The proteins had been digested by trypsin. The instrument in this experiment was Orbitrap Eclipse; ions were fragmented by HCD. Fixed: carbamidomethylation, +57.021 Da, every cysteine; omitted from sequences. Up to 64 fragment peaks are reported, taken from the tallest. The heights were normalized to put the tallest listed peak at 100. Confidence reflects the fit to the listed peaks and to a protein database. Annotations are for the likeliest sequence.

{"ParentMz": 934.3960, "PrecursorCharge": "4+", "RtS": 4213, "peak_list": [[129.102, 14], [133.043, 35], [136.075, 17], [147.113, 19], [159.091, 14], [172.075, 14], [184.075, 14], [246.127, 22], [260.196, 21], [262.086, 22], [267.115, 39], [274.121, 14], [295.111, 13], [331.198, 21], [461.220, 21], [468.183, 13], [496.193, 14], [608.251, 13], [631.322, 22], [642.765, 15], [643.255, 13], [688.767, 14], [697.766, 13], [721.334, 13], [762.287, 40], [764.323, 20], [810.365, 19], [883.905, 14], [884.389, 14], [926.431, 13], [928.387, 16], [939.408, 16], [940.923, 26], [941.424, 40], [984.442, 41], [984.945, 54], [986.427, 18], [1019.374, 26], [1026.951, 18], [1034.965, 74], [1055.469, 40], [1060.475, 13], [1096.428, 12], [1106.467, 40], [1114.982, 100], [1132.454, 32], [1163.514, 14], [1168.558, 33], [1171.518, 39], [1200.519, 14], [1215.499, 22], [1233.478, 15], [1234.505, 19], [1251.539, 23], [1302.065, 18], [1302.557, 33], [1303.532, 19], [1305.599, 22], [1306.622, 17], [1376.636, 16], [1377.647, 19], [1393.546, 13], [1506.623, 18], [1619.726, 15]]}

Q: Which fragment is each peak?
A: 129.102 -> y1-H2O+ | 133.043 -> immonium C(cam) | 136.075 -> immonium Y | 147.113 -> y1+ | 246.127 -> internal CL-CO | 260.196 -> y2+ | 262.086 -> internal TC | 267.115 -> a2+ | 274.121 -> internal CL | 295.111 -> b2+ | 468.183 -> internal SEHN | 608.251 -> b10-H2O++ | 688.767 -> b11-NH3++ | 762.287 -> b6+ | 810.365 -> y13++ | 883.905 -> y14++ | 926.431 -> y7+ | 940.923 -> y15++ | 941.424 -> y15++ isotope | 984.442 -> y16++ | 984.945 -> y16++ isotope | 1019.374 -> b8+ | 1034.965 -> y17++ | 1055.469 -> y8+ | 1106.467 -> y18-NH3++ | 1114.982 -> y18++ | 1132.454 -> b9+ | 1168.558 -> y9+ | 1171.518 -> y19++ | 1215.499 -> b20++ | 1251.539 -> y20++ | 1302.065 -> y21++ | 1302.557 -> y21++ isotope | 1305.599 -> y10+ | 1376.636 -> y11+ | 1377.647 -> y11+ isotope | 1393.546 -> b11+ | 1506.623 -> b12+ | 1619.726 -> y13+

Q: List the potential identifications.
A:
1. MYSEHNPCLTCLCTSNFNEAHLEEFCTEIK, firm, 99%